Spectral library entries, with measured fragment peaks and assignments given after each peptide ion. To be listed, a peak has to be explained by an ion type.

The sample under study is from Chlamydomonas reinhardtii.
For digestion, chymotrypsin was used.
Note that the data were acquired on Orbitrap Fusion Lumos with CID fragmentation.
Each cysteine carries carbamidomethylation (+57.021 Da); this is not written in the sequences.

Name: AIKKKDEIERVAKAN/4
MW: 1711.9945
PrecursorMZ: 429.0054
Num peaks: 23
157.1335 13 a2
285.2105 10 b5 2+
329.7028 4 y6 2+
333.7168 4 b6-H2O 2+
342.7234 13 b6 2+
404.5746 4 b10 3+
424.5044 6 parent-H2O 4+
424.7494 37 parent-NH3 4+
425.0005 8 parent-NH3 4+ M+1
450.7656 5 y8 2+
461.2755 4 b12 3+
467.6007 8 y12 3+
503.9760 7 b13 3+
506.2825 3 y9-H2O 2+
506.7737 5 y9-NH3 2+
510.2981 100 y13 3+
515.2880 20 y9 2+
527.6536 10 b14 3+
547.9926 16 y14 3+
564.2871 7 y10-NH3 2+
572.8012 19 y10 2+
636.8495 5 y11 2+
700.8911 5 y12 2+
Reliability: 0.99